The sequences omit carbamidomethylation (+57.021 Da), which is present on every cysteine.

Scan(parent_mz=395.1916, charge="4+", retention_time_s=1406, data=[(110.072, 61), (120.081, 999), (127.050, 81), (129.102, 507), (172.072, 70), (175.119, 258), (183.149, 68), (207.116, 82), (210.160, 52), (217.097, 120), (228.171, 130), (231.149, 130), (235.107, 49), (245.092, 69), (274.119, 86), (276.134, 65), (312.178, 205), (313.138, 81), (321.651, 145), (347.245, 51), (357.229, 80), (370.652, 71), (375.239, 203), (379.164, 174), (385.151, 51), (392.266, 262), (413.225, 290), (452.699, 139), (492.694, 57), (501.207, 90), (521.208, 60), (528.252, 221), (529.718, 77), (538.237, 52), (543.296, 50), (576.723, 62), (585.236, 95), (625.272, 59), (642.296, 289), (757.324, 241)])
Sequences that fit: {"KVFQGNFDNDTHR": "99%"}
Formula: C68H100N22O22
Intensity explained: 71%
Bonds covered: 10 of 12
Observed mass: 1576.737 Da
Residues the ladder does not order: K1-V2, G5-N6
Annotation:
ion	m/z
immonium H	110.072
immonium F	120.081
int GN	172.072
y1	175.119
y3++	207.116
b2-H2O	210.160
b2	228.171
int FQ	276.134
y2	312.178
y5-NH3++	313.138
y5++	321.651
a3	347.245
b3-H2O	357.229
y6-NH3++	370.652
b3	375.239
y6++	379.164
y3	413.225
y7++	452.699
y8-NH3++	501.207
y4	528.252
y9-NH3++	529.718
y9++	538.237
b5-NH3	543.296
y5-NH3	625.272
y5	642.296
y6	757.324

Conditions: Sampled organism(s): Homo sapiens. Peptides were fragmented with HCD.